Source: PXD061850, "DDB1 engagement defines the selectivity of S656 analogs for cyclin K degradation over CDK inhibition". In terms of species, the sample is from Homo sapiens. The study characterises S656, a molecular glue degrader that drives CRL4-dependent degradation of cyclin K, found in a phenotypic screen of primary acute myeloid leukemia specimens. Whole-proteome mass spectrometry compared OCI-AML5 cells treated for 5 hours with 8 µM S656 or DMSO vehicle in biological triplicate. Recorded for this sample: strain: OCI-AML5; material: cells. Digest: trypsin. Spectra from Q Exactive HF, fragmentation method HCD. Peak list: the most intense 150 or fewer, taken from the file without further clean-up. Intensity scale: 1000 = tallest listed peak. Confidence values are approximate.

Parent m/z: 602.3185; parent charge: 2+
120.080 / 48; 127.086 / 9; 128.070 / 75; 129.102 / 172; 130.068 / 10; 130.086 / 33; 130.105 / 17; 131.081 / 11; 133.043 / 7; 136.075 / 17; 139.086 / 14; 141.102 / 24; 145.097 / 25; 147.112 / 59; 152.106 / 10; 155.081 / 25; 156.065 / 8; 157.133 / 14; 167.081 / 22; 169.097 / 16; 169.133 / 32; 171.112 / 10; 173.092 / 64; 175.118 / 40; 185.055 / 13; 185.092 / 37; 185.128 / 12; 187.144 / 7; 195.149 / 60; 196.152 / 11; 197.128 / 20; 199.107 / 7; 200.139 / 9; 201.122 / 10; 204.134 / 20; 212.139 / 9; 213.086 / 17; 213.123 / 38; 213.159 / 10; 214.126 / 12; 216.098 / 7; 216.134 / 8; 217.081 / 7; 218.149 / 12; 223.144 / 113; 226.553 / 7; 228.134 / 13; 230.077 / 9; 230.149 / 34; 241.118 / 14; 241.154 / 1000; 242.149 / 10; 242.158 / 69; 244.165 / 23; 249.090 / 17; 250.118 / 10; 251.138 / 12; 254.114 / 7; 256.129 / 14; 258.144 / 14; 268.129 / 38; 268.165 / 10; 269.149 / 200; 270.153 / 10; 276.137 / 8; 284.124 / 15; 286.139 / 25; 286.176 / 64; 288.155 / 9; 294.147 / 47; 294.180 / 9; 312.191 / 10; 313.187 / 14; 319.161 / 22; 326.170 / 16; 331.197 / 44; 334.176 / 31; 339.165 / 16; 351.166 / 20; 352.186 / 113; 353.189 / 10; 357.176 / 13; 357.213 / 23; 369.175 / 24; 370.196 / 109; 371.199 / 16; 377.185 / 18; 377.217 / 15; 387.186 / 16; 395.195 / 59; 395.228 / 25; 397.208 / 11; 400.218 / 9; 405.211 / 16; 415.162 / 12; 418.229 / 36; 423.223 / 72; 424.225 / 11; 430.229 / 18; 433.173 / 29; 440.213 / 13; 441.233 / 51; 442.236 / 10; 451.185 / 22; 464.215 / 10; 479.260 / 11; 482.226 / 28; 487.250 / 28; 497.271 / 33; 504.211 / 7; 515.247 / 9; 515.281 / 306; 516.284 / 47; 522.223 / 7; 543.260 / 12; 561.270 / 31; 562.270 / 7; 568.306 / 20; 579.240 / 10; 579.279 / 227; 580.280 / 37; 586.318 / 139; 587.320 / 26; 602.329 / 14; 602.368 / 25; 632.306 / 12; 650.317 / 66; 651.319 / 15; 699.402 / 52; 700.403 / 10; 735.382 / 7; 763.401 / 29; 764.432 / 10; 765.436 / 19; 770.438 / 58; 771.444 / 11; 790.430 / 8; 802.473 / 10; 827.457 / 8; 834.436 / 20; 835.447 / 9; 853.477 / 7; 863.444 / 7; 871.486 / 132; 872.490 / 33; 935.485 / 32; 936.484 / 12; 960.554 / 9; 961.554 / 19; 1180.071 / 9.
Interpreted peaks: {"147.112": "y1", "294.147": "y2", "395.195": "y3", "482.226": "y4", "579.279": "y5", "650.317": "y6", "763.401": "y7", "834.436": "y8", "935.485": "y9", "156.065": "b1", "269.149": "b2", "370.196": "b3", "441.233": "b4", "129.102": "y1-H2O", "130.086": "y1-NH3", "230.149": "y2-CH4SO", "276.137": "y2-H2O", "331.197": "y3-CH4SO", "377.185": "y3-H2O", "418.229": "y4-CH4SO", "464.215": "y4-H2O", "515.281": "y5-CH4SO", "561.270": "y5-H2O", "586.318": "y6-CH4SO", "632.306": "y6-H2O", "699.402": "y7-CH4SO", "770.438": "y8-CH4SO", "871.486": "y9-CH4SO", "251.138": "b2-H2O", "352.186": "b3-H2O", "423.223": "b4-H2O", "128.070": "a1", "241.154": "a2", "141.102": "internal AP-CO", "145.097": "internal TA-CO", "155.081": "internal TA-H2O", "157.133": "internal AL-CO", "167.081": "internal PS-H2O", "169.097": "internal AP", "173.092": "internal TA", "185.092": "internal PS", "185.128": "internal AL", "249.090": "internal TM[+15.9949]", "256.129": "internal APS", "268.129": "internal PST-H2O", "268.165": "internal ITA-H2O", "286.139": "internal PST", "286.176": "internal ITA", "357.176": "internal APST", "357.213": "internal TALA", "433.173": "internal PSTM[+15.9949]", "130.105": "y1-H2O isotope", "242.158": "a2 isotope", "270.153": "b2 isotope", "353.189": "b3-H2O isotope", "371.199": "b3 isotope", "424.225": "b4-H2O isotope", "442.236": "b4 isotope", "516.284": "y5-CH4SO isotope", "562.270": "y5-H2O isotope", "580.280": "y5 isotope", "587.320": "y6-CH4SO isotope", "651.319": "y6 isotope", "700.403": "y7-CH4SO isotope", "771.444": "y8-CH4SO isotope", "835.447": "y8 isotope", "872.490": "y9-CH4SO isotope", "936.484": "y9 isotope"}
Proposed peptide: [+26.0157]-EITALAPSTM[+15.9949]K, probability 85%; else another sequence or form, probability 15%
Calculated monoisotopic mass: 1202.6217 Da | Precursor mass error: +0.6 ppm | Backbone bonds with an ion: 10 of 10 | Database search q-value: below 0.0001